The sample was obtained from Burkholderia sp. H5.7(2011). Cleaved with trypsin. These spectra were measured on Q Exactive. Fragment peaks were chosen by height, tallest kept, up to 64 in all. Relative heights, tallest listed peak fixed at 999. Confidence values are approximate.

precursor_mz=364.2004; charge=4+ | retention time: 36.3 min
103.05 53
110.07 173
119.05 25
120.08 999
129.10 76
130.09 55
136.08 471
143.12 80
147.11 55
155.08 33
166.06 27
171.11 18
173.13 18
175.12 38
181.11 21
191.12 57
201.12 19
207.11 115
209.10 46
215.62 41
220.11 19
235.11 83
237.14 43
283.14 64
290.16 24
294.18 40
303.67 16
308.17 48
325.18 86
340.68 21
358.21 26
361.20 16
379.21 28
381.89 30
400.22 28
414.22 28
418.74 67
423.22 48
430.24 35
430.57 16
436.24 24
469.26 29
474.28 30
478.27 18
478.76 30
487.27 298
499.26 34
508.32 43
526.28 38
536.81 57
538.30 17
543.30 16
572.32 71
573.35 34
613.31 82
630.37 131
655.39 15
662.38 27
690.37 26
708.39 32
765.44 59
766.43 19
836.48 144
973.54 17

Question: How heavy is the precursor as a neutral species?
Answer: 1452.772 Da; that is (m/z − 1.00728) times 4.

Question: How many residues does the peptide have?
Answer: 12 residues long.

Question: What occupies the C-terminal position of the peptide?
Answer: K (lysine).

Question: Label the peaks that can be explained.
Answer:
immonium H	110.07
immonium F	120.08
y1-H2O	129.10
y1-NH3	130.09
immonium Y	136.08
int AV-CO	143.12
y1	147.11
int AV	171.11
int HA-CO	181.11
int YA-CO	207.11
int HA	209.10
int YA	235.11
int VH	237.14
a2	283.14
y2	294.18
int AVH	308.17
y8+++	325.18
y9+++	358.21
int AVHA	379.21
y10+++	381.89
y7++	418.74
y11+++	436.24
y8-NH3++	478.76
y8++	487.27
y9++	536.81
y4	538.30
y10++	572.32
y6	765.44
y7	836.48
y8	973.54

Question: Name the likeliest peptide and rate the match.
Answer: FYAVHAARPFFK 99%